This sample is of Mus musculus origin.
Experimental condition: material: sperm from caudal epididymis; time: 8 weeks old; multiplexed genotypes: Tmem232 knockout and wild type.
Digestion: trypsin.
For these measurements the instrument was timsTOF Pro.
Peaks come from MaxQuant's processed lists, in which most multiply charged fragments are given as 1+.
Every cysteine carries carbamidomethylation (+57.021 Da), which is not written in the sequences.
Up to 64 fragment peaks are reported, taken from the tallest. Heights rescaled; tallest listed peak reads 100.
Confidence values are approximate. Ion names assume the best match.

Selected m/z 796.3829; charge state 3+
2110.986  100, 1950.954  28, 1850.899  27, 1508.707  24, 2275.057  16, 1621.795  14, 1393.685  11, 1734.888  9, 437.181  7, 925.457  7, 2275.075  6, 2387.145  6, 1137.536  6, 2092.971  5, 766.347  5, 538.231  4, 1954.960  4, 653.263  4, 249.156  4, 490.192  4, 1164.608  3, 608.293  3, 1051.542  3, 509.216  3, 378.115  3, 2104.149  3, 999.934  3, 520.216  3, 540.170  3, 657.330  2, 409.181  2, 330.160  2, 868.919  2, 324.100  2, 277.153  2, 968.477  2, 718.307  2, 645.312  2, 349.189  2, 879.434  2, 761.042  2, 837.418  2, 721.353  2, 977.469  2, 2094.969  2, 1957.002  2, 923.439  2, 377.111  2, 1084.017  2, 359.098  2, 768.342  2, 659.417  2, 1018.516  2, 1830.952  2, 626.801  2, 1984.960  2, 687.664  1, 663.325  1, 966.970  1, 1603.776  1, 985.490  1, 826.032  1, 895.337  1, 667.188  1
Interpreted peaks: a2 at 249.156, b2 at 277.153, int. YC at 324.100, y3 at 349.189, int. CTD at 377.111, b3 at 437.181, y4 at 509.216, b4-H2O at 520.216, b4 at 538.231, y5 at 608.293, b5 at 653.263, b6 at 766.347, b7 at 879.434, y8 at 923.439, y16(2+) at 925.457, y17-H2O(2+) at 966.970, y9 at 1051.542, y19(2+) at 1137.536, y10 at 1164.608, y12 at 1393.685, y13 at 1508.707, y14-H2O at 1603.776, y14 at 1621.795, y15 at 1734.888, y17 at 1950.954, b18-NH3 at 2092.971, y18 at 2110.986, p at 2387.145
Sequence: IYCTDLLN[Deamidated]NDLKDSIVCAMK
Estimated probability: 0.95
Mods: deamidation on N8 | Calculated mass: 2386.1219 Da | Error: +2.1 ppm | Backbone bonds with an ion: 14 of 19 | Species: Mus musculus | Neutral mass: 2386.127 Da